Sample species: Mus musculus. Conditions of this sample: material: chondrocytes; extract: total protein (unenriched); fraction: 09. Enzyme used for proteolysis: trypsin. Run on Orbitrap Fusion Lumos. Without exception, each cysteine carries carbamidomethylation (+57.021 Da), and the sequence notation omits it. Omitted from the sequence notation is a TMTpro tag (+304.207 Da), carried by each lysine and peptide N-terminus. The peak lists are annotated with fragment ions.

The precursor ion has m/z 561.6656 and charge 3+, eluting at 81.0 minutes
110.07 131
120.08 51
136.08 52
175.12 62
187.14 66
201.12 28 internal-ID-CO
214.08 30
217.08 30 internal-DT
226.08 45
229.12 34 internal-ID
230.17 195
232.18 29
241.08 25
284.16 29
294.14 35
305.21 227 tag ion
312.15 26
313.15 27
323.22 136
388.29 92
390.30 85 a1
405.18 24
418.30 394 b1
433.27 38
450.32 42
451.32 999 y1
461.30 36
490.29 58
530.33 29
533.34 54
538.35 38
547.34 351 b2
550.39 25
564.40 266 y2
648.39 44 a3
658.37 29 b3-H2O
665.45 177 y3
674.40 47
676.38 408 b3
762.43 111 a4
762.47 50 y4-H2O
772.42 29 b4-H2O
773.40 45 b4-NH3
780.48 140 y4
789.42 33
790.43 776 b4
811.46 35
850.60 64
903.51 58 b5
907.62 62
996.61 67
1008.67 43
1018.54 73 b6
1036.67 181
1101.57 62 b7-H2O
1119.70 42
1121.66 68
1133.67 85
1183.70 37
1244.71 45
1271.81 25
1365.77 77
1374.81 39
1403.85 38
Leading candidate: LEENIDTIK - 0.99
Modifications: only the fixed ones; Error: +0.1 ppm; Backbone bonds with an ion: 8 of 8; Organism: Mus musculus